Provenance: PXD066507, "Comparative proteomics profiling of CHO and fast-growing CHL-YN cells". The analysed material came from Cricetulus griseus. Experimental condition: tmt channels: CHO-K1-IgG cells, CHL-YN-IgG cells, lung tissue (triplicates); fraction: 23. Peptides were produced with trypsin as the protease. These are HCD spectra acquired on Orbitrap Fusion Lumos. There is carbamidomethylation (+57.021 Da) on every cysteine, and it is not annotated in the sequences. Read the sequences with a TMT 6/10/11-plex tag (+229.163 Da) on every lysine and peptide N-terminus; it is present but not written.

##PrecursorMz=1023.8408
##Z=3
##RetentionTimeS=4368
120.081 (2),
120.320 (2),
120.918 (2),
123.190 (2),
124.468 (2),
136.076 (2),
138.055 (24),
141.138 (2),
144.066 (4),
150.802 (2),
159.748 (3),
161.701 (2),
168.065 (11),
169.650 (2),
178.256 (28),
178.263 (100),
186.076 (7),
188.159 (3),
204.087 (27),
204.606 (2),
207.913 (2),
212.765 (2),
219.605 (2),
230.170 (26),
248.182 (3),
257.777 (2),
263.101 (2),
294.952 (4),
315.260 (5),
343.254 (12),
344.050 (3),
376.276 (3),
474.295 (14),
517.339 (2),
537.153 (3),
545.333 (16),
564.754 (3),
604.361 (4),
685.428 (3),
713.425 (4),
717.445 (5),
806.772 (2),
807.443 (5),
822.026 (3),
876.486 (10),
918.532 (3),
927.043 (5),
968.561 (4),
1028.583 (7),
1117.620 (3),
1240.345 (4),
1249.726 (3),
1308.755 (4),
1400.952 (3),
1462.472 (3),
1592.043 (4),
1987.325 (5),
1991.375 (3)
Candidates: {"LMAPAYFILGGN[Glycan:HexNAc2Hex5]K": "highly likely"}
Theoretical neutral mass: 3068.4915 Da
Precursor mass error: +2.9 ppm
Protein match: Acid ceramidase (Asah1, A0A9J7EZ11)
Position in protein: 330-342
Species: Cricetulus griseus
Residues the ladder does not order: P4-A5, F7-I8, G10-N12
Fragment matches:
376.276: y1
604.361: y4
717.445: y5
1308.755: y10
343.254: b1
474.295: b2
545.333: b3
713.425: b5
876.486: b6
1249.726: b9
315.260: a1
517.339: a3
685.428: a5
138.055: oxonium HexNAc fragment
144.066: oxonium HexNAc fragment
168.065: oxonium HexNAc-2H2O
186.076: oxonium HexNAc-H2O
204.087: oxonium HexNAc
927.043: Y0(2+)
1028.583: Y1(2+)
120.081: imm F
136.076: imm Y
230.170: tag ion